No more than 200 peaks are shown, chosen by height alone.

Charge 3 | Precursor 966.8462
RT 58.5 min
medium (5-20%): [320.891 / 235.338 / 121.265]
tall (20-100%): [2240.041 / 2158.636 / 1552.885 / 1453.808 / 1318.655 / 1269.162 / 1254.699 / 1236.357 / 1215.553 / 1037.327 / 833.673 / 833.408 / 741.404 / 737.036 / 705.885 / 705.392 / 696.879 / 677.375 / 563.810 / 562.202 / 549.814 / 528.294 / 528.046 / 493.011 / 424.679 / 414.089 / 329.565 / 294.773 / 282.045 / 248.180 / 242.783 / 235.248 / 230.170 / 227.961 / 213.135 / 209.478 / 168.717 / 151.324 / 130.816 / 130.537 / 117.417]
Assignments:
m/z 833.41: y8
m/z 1318.66: y13
m/z 528.29: b8^2
m/z 563.81: b9^2 +A
m/z 677.38: b12^2 +LGG
m/z 705.89: b13^2 +G
m/z 741.40: b14^2 +A
m/z 696.88: b13-H2O^2
m/z 230.17: intact tag
First choice: [TMT6plex]-RPSNGNISALGGGAVPSTVTSAQDVASR
ID confidence: good
Not ruled out: none
Elemental formula: C117[13C]4H205N38[15N]O43
Calculated mass: 2897.5158 Da
Precursor mass error: +0.3 ppm
Bond coverage: 7 of 27
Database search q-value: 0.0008
Measured neutral mass: 2897.517 Da
Order not shown by the fragments: R1-S8, L10-G12, P16-T20, S21-R28

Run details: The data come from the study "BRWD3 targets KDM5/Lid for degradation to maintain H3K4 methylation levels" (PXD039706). Sample from Drosophila melanogaster. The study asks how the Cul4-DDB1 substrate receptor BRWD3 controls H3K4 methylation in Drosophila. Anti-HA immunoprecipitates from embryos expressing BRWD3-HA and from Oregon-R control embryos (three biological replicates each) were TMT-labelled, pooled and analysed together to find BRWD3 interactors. The sample: material: embryos; time: 18-24 h after egg laying; extract: anti-HA immunoprecipitation; mixed conditions: BRWD3-HA IP and Oregon-R control IP, 3 replicates each. The proteins had been digested by trypsin. MS instrument: Orbitrap Fusion | fragmentation: HCD.